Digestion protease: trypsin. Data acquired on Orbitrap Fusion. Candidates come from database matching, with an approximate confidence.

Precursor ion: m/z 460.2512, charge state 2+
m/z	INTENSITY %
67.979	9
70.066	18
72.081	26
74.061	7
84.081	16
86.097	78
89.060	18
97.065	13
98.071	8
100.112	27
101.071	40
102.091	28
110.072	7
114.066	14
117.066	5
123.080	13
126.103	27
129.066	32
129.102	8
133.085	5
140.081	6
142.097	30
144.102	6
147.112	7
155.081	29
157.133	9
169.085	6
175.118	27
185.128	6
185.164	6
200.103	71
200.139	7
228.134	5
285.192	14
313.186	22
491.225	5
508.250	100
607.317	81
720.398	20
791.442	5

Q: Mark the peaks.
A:
72.081: imm(V)
86.097: imm(L/I)
101.071: a2
129.066: b2
157.133: internal-AL-CO
175.118: y1
185.128: internal-AL
200.103: b3
285.192: a4
313.186: b4
491.225: y4-NH3
508.250: y4
607.317: y5
720.398: y6
791.442: y7

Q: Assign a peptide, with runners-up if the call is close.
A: GAALVGFER
Estimated confidence: fairly confident, 95%

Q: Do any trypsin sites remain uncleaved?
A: None present.